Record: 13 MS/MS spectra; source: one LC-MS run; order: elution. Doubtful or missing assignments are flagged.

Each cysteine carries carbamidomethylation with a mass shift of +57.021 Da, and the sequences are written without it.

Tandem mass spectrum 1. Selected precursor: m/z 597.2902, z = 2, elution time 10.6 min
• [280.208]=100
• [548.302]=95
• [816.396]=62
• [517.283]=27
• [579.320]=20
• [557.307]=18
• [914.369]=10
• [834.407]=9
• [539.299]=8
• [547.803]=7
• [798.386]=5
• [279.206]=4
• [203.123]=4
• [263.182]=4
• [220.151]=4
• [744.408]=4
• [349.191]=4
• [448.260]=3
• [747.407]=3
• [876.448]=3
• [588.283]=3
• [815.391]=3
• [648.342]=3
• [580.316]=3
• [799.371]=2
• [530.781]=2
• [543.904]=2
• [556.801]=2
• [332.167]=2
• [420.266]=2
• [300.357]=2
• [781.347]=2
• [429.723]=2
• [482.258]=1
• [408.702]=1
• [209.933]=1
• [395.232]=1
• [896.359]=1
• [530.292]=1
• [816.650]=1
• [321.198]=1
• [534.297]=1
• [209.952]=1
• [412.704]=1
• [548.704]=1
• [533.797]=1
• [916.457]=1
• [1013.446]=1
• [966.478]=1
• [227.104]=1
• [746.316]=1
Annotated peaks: 280.208 = y2, 395.232 = y3, 482.258 = y4, 579.320 = y5, 746.316 = y6, 220.151 = b2, 349.191 = b3, 448.260 = b4, 914.369 = b8, 1013.446 = b9, 263.182 = y2-NH3, 648.342 = y6-H3PO4, 747.407 = y7-H3PO4, 876.448 = y8-H3PO4, 203.123 = b2-NH3, 332.167 = b3-NH3, 517.283 = b5-H3PO4, 781.347 = b7-H2O, 816.396 = b8-H3PO4, 896.359 = b8-H2O, 408.702 = b8-H3PO4²⁺, 321.198 = a3, 420.266 = a4, 548.302 = p-H3PO4²⁺, 588.283 = p-H2O²⁺
First choice: GR[Label:13C(6)]EVS[Phospho]PSDVR[Label:13C(6)] 99%
PTMs: a heavy SILAC label on R2, phosphorylation on S5 and a heavy SILAC label on R10; Calculated mass: 1192.5640 Da; Share of listed intensity explained: 81%; Measured neutral mass: 1192.566 Da; Stretches of unproven order: G1-R2

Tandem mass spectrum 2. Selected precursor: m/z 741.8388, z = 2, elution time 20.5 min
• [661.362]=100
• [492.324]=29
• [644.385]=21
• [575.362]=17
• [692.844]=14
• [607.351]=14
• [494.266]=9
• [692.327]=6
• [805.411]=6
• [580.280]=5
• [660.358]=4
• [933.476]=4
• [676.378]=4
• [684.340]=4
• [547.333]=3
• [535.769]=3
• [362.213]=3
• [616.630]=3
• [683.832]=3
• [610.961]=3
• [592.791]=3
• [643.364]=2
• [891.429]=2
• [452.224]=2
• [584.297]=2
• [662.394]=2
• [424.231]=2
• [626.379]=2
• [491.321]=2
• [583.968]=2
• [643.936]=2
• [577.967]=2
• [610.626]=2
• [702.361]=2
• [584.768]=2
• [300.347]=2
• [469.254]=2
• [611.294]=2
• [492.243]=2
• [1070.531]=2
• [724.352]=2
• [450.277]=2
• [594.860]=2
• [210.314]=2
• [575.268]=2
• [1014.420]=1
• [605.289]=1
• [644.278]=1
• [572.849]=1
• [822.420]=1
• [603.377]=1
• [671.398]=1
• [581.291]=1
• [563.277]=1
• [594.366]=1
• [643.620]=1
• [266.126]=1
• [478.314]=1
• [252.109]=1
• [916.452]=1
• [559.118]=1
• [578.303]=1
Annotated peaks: 494.266 = y4, 584.768 = y9²⁺, 452.224 = b4, 580.280 = b5, 822.420 = b7, 563.277 = y5-H3PO4, 692.327 = y6-H3PO4, 805.411 = y7-H3PO4, 933.476 = y8-H3PO4, 1014.420 = y8-NH3, 1070.531 = y9-H3PO4, 535.769 = y9-H3PO4²⁺, 592.791 = y10-H3PO4²⁺, 891.429 = b8-H3PO4, 424.231 = a4, 692.844 = p-H3PO4²⁺
First choice: SINHQIES[Phospho]PSER[Label:13C(6)] 99%
PTMs: phosphorylation on S8 and a heavy SILAC label on R12; Calculated mass: 1481.6607 Da; Share of listed intensity explained: 20%; Measured neutral mass: 1481.663 Da; Stretches of unproven order: S1-N3, I6-E7, P9-R12

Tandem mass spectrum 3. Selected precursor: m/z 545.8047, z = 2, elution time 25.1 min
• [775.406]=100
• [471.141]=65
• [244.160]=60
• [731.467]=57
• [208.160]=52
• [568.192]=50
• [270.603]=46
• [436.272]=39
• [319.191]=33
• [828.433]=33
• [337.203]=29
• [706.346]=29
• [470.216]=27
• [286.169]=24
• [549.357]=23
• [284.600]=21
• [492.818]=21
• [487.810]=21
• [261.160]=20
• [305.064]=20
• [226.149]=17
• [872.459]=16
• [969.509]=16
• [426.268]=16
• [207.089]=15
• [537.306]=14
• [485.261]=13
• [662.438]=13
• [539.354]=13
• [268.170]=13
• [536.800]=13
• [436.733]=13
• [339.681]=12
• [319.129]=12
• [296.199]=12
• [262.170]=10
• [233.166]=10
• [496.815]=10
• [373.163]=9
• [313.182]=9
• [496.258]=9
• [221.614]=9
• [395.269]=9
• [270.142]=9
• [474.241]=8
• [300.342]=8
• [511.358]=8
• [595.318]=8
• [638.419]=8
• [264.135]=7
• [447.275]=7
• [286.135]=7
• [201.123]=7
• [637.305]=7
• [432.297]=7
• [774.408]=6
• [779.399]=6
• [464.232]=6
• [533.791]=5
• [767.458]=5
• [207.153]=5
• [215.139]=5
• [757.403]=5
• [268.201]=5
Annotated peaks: 208.160 = y2, 337.203 = y3, 436.272 = y4, 549.357 = y5, 662.438 = y6, 262.170 = b2, 319.191 = y3-H2O, 731.467 = y7-H3PO4, 432.297 = y8-H3PO4²⁺, 244.160 = b2-H2O, 496.815 = p-H3PO4²⁺, 536.800 = p-H2O²⁺, 537.306 = p-H2O²⁺ iso1
First choice: EK[Label:2H(4)]S[Phospho]LIVEGK[Label:2H(4)] 99%
PTMs: a SILAC label on K2, phosphorylation on S3 and a SILAC label on K9; Calculated mass: 1089.5923 Da; Share of listed intensity explained: 30%; Measured neutral mass: 1089.595 Da; Stretches of unproven order: E1-K2, G8-K9

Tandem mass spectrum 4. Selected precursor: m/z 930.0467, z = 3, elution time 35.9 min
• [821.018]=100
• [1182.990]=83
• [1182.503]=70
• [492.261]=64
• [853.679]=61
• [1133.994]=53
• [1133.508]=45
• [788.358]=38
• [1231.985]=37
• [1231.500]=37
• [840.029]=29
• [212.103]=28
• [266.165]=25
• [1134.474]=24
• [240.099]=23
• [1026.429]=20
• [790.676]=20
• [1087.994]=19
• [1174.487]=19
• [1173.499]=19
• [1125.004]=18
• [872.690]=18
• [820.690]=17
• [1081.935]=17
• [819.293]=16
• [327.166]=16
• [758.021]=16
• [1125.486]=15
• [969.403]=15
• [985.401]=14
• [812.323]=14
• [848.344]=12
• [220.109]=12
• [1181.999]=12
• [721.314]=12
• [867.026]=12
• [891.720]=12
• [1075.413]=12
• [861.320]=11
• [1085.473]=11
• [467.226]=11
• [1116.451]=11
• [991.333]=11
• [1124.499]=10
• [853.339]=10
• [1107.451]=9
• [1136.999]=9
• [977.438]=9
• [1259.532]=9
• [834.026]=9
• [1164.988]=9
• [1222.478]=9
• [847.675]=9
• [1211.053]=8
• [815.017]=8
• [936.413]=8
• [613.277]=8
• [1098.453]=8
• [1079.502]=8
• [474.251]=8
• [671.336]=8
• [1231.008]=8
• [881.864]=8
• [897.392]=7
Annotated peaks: 266.165 = y2, 492.261 = y4, 819.293 = y6, 991.333 = y8, 861.320 = y15²⁺, 1075.413 = y19²⁺, 1231.500 = y22²⁺, 853.679 = y23³⁺, 327.166 = b4, 474.251 = y4-H2O, 721.314 = y6-H3PO4, 812.323 = y15-H3PO4²⁺, 969.403 = y18-H3PO4²⁺, 1026.429 = y19-H3PO4²⁺, 1182.503 = y22-H3PO4²⁺, 1222.478 = y22-H2O²⁺, 1231.008 = y23-H3PO4²⁺, 1259.532 = y24-H3PO4²⁺, 212.103 = b3-H2O, 936.413 = b10-H2O, 897.392 = p-H3PO4³⁺
First choice: ATGPPSQNSNIGTGR[Label:13C(6)]GS[Phospho]EGDCS[Phospho]PEDK[Label:2H(4)] 75% or ATGPPSQNSNIGT[Phospho]GR[Label:13C(6)]GSEGDCS[Phospho]PEDK[Label:2H(4)] 15%
Measured neutral mass: 2787.118 Da

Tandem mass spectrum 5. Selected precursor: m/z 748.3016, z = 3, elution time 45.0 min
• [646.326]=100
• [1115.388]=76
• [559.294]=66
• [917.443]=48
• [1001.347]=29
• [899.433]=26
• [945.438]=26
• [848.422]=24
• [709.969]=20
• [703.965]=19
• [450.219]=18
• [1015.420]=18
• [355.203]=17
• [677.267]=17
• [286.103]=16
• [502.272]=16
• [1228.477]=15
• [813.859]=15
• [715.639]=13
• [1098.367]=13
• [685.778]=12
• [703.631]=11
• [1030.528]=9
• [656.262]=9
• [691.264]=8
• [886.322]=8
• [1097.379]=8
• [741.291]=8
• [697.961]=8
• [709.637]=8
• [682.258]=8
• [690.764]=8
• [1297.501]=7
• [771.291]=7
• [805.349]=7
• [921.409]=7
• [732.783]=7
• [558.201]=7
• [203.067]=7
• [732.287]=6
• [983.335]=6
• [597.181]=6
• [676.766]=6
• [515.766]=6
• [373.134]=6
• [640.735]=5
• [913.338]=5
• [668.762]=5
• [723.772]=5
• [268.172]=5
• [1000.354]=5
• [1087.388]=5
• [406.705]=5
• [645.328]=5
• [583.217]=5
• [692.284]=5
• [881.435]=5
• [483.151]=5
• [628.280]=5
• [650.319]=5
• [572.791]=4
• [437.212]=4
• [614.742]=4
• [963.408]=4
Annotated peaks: 268.172 = y2, 355.203 = y3, 502.272 = y4, 559.294 = y5, 646.326 = y6, 848.422 = y8, 1015.420 = y9, 203.067 = b2, 656.262 = b6, 771.291 = b7, 886.322 = b8, 1001.347 = b9, 1115.388 = b10, 558.201 = b10²⁺, 1228.477 = b11, 614.742 = b11²⁺, 917.443 = y9-H3PO4, 1030.528 = y10-H3PO4, 515.766 = y10-H3PO4²⁺, 572.791 = y11-H3PO4²⁺, 813.859 = y15-H3PO4²⁺, 921.409 = y17-H3PO4²⁺, 286.103 = b3-H2O, 373.134 = b4-H2O, 983.335 = b9-H2O, 1097.379 = b10-H2O, 1098.367 = b10-NH3, 1297.501 = b12-H3PO4, 1087.388 = a10, 715.639 = p-H3PO4³⁺, 483.151 = internal-HDDD
First choice: DSTSQHDDDNIS[Phospho]TTSGFSSR[Label:13C(6)] 85% or DSTSQHDDDNIST[Phospho]TSGFSSR[Label:13C(6)] 5% or DSTSQHDDDNISTT[Phospho]SGFSSR[Label:13C(6)] 5%
PTMs: phosphorylation on S12 and a heavy SILAC label on R20; Calculated mass: 2241.8755 Da; Share of listed intensity explained: 66%; Measured neutral mass: 2241.883 Da; Stretches of unproven order: D1-S2, T3-H6, S19-R20

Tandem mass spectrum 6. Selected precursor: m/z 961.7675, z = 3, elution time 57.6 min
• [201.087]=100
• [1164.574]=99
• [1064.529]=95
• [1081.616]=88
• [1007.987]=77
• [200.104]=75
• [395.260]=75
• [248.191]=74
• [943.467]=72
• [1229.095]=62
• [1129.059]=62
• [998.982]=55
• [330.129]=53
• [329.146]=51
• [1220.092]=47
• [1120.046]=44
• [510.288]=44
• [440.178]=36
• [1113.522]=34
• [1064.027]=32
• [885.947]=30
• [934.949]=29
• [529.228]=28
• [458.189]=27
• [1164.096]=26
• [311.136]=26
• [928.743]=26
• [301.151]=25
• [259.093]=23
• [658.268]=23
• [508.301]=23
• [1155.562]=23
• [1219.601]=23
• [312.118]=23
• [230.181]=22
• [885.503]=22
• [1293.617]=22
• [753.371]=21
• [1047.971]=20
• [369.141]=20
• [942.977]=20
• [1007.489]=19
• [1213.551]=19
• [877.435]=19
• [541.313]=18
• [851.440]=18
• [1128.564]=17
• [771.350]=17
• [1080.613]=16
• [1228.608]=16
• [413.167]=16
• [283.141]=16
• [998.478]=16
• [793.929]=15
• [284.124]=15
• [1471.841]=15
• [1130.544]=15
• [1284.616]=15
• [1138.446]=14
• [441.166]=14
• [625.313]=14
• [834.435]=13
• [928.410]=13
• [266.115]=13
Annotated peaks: 248.191 = y2, 395.260 = y3, 510.288 = y4, 625.313 = y5, 753.371 = y6, 885.503 = y7, 1081.616 = y9, 541.313 = y9²⁺, 1471.841 = y12, 793.929 = y13²⁺, 851.440 = y14²⁺, 934.949 = y15²⁺, 1113.522 = y18²⁺, 1213.551 = y20²⁺, 200.104 = b3, 329.146 = b4, 458.189 = b5, 529.228 = b6, 658.268 = b7, 771.350 = b8, 230.181 = y2-H2O, 885.947 = y15-H3PO4²⁺, 943.467 = y16-H3PO4²⁺, 1007.987 = y17-H3PO4²⁺, 1047.971 = y17-H2O²⁺, 1064.529 = y18-H3PO4²⁺, 1129.059 = y19-H3PO4²⁺, 1164.574 = y20-H3PO4²⁺, 1229.095 = y21-H3PO4²⁺, 1293.617 = y22-H3PO4²⁺, 311.136 = b4-H2O, 440.178 = b5-H2O, 301.151 = a4, 201.087 = internal-AE, 259.093 = internal-EE, 312.118 = internal-AEE-H2O, 330.129 = internal-AEE
First choice: GAAEEAELEDS[Phospho]DDEEK[Label:2H(4)]PVK[Label:2H(4)]QDDFPK[Label:2H(4)] 99%
PTMs: phosphorylation on S11, a SILAC label on K16, a SILAC label on K19 and a SILAC label on K25; Calculated mass: 2882.2772 Da; Share of listed intensity explained: 73%; Measured neutral mass: 2882.281 Da; Stretches of unproven order: G1-A3, E9-D10, E14-K16, P17-V18, P24-K25

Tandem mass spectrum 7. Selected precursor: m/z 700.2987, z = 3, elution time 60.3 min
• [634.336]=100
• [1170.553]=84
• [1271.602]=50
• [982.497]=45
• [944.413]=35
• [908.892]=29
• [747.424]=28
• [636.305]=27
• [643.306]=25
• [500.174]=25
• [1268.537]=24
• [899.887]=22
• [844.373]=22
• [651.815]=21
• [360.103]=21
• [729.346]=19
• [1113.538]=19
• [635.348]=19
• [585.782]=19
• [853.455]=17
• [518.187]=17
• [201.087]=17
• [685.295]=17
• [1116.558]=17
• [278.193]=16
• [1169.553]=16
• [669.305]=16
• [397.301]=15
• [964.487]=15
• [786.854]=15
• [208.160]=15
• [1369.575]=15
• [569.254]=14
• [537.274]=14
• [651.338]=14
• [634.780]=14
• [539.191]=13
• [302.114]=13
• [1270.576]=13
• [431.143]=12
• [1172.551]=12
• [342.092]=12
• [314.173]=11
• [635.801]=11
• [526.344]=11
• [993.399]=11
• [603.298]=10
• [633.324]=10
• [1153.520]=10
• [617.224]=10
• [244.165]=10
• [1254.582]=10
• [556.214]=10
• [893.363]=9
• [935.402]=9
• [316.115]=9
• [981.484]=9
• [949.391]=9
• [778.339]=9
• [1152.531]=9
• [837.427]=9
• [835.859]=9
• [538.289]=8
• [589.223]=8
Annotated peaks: 397.301 = y3, 526.344 = y4, 1268.537 = y10, 634.780 = y10²⁺, 1369.575 = y11, 685.295 = y11²⁺, 778.339 = y12²⁺, 835.859 = y13²⁺, 893.363 = y14²⁺, 993.399 = y16²⁺, 314.173 = b3, 853.455 = y7-H3PO4, 982.497 = y8-H3PO4, 1113.538 = y9-H3PO4, 1170.553 = y10-H3PO4, 585.782 = y10-H3PO4²⁺, 1271.602 = y11-H3PO4, 636.305 = y11-H3PO4²⁺, 729.346 = y12-H3PO4²⁺, 786.854 = y13-H3PO4²⁺, 844.373 = y14-H3PO4²⁺, 908.892 = y15-H3PO4²⁺, 944.413 = y16-H3PO4²⁺, 201.087 = internal-AE, 302.114 = internal-DW, 316.115 = internal-AED, 342.092 = internal-EDD-H2O, 360.103 = internal-EDD, 431.143 = internal-AEDD, 518.187 = internal-DDWT
First choice: LAEDDWTGMES[Phospho]EEENK[Label:2H(4)]K[Label:2H(4)] 99%
PTMs: phosphorylation on S11, a SILAC label on K16 and a SILAC label on K17; Calculated mass: 2097.8690 Da; Share of listed intensity explained: 53%; Measured neutral mass: 2097.874 Da; Stretches of unproven order: A2-E3, G8-E13, N15-K17

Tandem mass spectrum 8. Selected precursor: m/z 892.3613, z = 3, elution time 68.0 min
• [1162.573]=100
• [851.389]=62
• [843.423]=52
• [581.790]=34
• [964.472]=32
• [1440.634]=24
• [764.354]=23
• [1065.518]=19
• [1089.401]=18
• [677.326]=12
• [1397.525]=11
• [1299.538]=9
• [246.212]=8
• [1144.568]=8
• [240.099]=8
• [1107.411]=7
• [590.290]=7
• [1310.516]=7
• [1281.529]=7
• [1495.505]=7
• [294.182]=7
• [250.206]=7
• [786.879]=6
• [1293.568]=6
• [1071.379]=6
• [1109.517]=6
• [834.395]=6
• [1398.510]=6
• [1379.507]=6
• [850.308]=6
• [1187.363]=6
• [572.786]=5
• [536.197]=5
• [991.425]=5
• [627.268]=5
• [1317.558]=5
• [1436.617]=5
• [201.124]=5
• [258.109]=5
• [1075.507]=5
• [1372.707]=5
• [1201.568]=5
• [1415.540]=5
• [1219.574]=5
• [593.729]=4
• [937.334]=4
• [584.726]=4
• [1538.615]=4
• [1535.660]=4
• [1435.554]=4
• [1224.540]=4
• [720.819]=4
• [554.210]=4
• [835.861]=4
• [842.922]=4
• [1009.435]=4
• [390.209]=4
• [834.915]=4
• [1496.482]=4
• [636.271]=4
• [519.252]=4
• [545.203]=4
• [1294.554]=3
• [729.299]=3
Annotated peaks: 390.209 = y3, 519.252 = y4, 590.290 = y5, 677.326 = y6, 764.354 = y7, 851.389 = y8, 964.472 = y9, 1065.518 = y10, 1162.573 = y11, 581.790 = y11²⁺, 1372.707 = y13, 258.109 = b2, 1144.568 = y11-H2O, 572.786 = y11-H2O²⁺, 240.099 = b2-H2O, 850.308 = b7-H3PO4, 937.334 = b8-H3PO4, 1495.505 = b12-H2O, 1496.482 = b12-NH3, 201.124 = internal-IS
First choice: EQGT[Phospho]ES[Phospho]RSST[Phospho]PLPTISSSAENTR 30% or EQGT[Phospho]ESRS[Phospho]ST[Phospho]PLPTISSSAENTR 15% or EQGT[Phospho]ESRSS[Phospho]T[Phospho]PLPTISSSAENTR 10% or EQGT[Phospho]ES[Phospho]RSS[Phospho]TPLPTISSSAENTR 10% or another sequence or form 35%
Measured neutral mass: 2674.062 Da

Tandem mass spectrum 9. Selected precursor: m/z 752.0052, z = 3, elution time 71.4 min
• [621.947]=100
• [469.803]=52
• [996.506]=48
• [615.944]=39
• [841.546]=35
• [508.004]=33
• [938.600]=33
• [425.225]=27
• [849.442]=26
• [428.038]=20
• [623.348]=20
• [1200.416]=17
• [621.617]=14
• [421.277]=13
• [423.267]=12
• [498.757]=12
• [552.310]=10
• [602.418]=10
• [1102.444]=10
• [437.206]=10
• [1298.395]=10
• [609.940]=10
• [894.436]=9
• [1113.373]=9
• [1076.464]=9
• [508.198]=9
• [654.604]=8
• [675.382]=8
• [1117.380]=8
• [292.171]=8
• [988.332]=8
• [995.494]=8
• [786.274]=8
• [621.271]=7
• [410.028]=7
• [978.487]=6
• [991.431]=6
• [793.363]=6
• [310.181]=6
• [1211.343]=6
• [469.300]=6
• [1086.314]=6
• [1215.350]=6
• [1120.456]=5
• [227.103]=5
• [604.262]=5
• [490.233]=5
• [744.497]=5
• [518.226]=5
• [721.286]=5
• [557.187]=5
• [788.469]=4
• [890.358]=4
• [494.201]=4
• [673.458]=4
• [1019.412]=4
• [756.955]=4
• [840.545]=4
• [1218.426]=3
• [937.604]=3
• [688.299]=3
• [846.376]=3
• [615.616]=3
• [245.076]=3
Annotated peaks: 602.418 = y5, 673.458 = y6, 744.497 = y7, 841.546 = y8, 421.277 = y8²⁺, 938.600 = y9, 469.803 = y9²⁺, 292.171 = b2, 1086.314 = b8, 1215.350 = b9, 490.233 = b4-H3PO4, 786.274 = b6-H3PO4, 988.332 = b8-H3PO4, 1117.380 = b9-H3PO4, 1218.426 = b10-H3PO4, 1298.395 = b10-H2O, 890.358 = b16-H3PO4²⁺
First choice: R[Label:13C(6)]ES[Phospho]ES[Phospho]ESDETPPAAPQLIK[Label:2H(4)] 75% or R[Label:13C(6)]ES[Phospho]ESES[Phospho]DETPPAAPQLIK[Label:2H(4)] 20%
Measured neutral mass: 2252.994 Da

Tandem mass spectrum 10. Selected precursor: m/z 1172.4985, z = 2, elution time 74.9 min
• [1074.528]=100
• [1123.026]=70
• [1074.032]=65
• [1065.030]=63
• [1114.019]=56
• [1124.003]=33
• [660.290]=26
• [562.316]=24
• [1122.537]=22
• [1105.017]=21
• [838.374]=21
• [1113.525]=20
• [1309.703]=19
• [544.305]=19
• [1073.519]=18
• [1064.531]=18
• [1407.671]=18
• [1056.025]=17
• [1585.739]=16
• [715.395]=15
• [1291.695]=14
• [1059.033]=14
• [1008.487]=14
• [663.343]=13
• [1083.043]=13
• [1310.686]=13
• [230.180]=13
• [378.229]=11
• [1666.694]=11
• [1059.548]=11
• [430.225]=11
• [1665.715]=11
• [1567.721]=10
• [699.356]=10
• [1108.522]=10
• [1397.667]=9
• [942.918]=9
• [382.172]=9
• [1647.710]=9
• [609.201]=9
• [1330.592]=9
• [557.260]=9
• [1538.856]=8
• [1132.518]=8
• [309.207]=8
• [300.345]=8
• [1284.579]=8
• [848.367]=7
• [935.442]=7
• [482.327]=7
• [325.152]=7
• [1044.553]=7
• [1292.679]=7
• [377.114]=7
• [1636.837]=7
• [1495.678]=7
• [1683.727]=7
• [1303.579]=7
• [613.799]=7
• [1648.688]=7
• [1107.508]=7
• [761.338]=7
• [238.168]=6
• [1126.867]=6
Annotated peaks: 482.327 = y4, 1107.508 = y9
First choice: K[Label:2H(4)]HEADELS[Phospho]GDAS[Phospho]VEDDAFIK[Label:2H(4)] 55% or another sequence or form 45%
Measured neutral mass: 2342.982 Da

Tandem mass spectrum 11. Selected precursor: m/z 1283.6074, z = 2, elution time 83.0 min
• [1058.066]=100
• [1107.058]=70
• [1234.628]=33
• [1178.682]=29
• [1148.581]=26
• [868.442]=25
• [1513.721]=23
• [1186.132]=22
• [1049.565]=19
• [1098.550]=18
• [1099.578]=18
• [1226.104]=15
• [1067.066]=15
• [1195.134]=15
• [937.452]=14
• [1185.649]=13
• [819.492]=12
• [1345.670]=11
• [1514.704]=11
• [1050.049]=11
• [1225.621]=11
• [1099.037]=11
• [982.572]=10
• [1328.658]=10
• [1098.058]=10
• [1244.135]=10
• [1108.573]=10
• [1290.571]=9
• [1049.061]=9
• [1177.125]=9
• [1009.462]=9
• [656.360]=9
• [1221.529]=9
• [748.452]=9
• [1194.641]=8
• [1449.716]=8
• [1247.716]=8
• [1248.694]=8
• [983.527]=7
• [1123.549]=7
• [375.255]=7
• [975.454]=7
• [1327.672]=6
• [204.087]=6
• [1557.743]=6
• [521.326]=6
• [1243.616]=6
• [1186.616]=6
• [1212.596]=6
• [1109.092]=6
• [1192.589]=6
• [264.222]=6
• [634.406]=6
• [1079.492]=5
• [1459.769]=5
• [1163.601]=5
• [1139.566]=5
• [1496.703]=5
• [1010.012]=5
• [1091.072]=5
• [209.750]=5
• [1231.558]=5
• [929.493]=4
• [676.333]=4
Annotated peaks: 264.222 = y2, 521.326 = y4, 634.406 = y5, 748.452 = y6, 819.492 = y7, 1178.682 = y10, 1345.670 = y11, 1557.743 = y13, 1010.012 = y17²⁺, 1107.058 = y19²⁺, 1009.462 = b9, 1221.529 = b11, 375.255 = y3-H2O, 1247.716 = y11-H3PO4, 1327.672 = y11-H2O, 1328.658 = y11-NH3, 1459.769 = y13-H3PO4, 1058.066 = y19-H3PO4²⁺, 1098.058 = y19-H2O²⁺, 1098.550 = y19-NH3²⁺, 1148.581 = y20-H3PO4²⁺, 1123.549 = b11-H3PO4, 1290.571 = b12-H3PO4, 1234.628 = p-H3PO4²⁺, 656.360 = internal-PPNQGR[Label:13C(6)]
First choice: ATT[Phospho]PPNQGR[Label:13C(6)]PDS[Phospho]PVYANLQELK[Label:2H(4)] 98%
PTMs: phosphorylation on T3, a heavy SILAC label on R9, phosphorylation on S12 and a SILAC label on K22; Calculated mass: 2565.1911 Da; Share of listed intensity explained: 52%; Measured neutral mass: 2565.200 Da; Stretches of unproven order: A1-T3, N6-R9, P10-D11, P13-Y15, Q19-E20, L21-K22

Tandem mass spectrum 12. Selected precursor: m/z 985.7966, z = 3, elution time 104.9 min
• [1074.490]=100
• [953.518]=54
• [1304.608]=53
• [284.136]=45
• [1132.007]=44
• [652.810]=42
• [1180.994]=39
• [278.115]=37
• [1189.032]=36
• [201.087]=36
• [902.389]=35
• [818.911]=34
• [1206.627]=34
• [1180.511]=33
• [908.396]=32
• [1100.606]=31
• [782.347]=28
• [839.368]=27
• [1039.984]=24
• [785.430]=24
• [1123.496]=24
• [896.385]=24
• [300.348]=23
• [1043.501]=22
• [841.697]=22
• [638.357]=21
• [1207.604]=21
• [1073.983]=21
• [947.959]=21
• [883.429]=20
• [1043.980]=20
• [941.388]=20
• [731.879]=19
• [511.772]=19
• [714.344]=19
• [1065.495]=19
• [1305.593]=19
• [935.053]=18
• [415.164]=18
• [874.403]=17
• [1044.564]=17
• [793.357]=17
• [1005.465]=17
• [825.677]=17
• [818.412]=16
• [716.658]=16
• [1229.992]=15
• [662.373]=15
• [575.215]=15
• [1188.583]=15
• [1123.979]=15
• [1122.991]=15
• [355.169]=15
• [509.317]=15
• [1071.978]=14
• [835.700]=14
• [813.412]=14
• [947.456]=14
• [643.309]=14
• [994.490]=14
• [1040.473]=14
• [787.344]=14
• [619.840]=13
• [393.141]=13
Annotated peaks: 509.317 = y4, 638.357 = y5, 785.430 = y6, 953.518 = y8, 1304.608 = y11, 652.810 = y11²⁺, 874.403 = y15²⁺, 1071.978 = y20²⁺, 643.309 = b8, 714.344 = b9, 813.412 = b10, 511.772 = y9-H3PO4²⁺, 1206.627 = y11-H3PO4, 994.490 = y19-H3PO4²⁺, 1207.604 = y25-H3PO4²⁺, 355.169 = b4-H2O
First choice: ETAAAAAGAVGPPGSWGAEPSS[Phospho]PAFEQLSR[Label:13C(6)] 85% or ETAAAAAGAVGPPGSWGAEPS[Phospho]SPAFEQLSR[Label:13C(6)] 5%
PTMs: phosphorylation on S22 and a heavy SILAC label on R30; Calculated mass: 2954.3543 Da; Share of listed intensity explained: 25%; Measured neutral mass: 2954.368 Da; Stretches of unproven order: E1-G8, G11-S15, W16-E19, P20-S22, P23-A24, Q27-R30

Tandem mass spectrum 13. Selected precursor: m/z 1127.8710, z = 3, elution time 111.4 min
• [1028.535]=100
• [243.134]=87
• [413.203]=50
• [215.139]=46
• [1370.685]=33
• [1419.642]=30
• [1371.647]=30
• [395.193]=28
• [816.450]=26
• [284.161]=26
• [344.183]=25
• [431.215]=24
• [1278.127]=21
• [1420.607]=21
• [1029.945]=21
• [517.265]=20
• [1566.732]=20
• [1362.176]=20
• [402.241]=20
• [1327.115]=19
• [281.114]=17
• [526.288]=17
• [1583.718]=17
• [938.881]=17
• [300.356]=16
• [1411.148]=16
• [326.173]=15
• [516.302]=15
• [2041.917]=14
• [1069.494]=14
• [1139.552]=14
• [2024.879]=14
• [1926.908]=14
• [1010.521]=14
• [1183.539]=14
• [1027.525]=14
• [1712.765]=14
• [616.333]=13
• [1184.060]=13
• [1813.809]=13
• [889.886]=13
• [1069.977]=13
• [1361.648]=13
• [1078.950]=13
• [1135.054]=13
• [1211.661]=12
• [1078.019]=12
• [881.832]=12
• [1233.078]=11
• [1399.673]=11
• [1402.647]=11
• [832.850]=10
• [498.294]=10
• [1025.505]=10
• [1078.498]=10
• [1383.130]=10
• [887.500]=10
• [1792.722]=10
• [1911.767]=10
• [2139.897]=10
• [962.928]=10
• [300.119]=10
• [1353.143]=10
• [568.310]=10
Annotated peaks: 402.241 = y3, 517.265 = y4, 616.333 = y5, 816.450 = y7, 1028.535 = y9, 1399.673 = y12, 1911.767 = y16, 2024.879 = y17, 2139.897 = y18, 1183.539 = y20²⁺, 1233.078 = y21²⁺, 1327.115 = y23²⁺, 1419.642 = y25²⁺, 243.134 = b2, 344.183 = b3, 431.215 = b4, 1010.521 = y9-H2O, 1139.552 = y10-NH3, 1583.718 = y14-H3PO4, 832.850 = y14-NH3²⁺, 1712.765 = y15-H3PO4, 1792.722 = y15-H2O, 1813.809 = y16-H3PO4, 1926.908 = y17-H3PO4, 2041.917 = y18-H3PO4, 1078.019 = y19-H3PO4²⁺, 1278.127 = y23-H3PO4²⁺, 1370.685 = y25-H3PO4²⁺, 1411.148 = y25-NH3²⁺, 326.173 = b3-H2O, 413.203 = b4-H2O, 526.288 = b5-H2O, 215.139 = a2, 300.119 = internal-PDS
First choice: IETSIGQSTVIIDLTEDS[Phospho]NEQPDSLVDHNK[Label:2H(4)] 98%
PTMs: phosphorylation on S18 and a SILAC label on K30; Calculated mass: 3380.5810 Da; Share of listed intensity explained: 63%; Measured neutral mass: 3380.591 Da; Stretches of unproven order: I1-E2, G6-Q7, S8-T9, T15-S18, N19-Q21, P22-D23, S24-L25, H28-K30

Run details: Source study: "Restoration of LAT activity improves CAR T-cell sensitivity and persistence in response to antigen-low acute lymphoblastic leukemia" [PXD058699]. The sample comes from Homo sapiens. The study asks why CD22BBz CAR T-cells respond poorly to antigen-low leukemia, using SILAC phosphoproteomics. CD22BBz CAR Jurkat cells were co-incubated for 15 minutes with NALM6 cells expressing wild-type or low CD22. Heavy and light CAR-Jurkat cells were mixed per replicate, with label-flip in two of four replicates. SDS/TCEP lysis, SP3 digestion with Lys-C/trypsin, TiO2 then Fe-NTA phosphopeptide enrichment, high-pH C18 fractionation into 12 concatenated fractions; SILAC (light/medium/heavy) analysed on Q Exactive HF-X. Experimental condition: strain: Jurkat (CD22BBz CAR clone) co-incubated with NALM6; material: cells; time: 15 min co-incubation; extract: phosphopeptides (TiO2 and Fe-NTA enrichment); fraction: high pH fraction 6. Digested with trypsin. Run on Q Exactive HF-X, fragmented with HCD.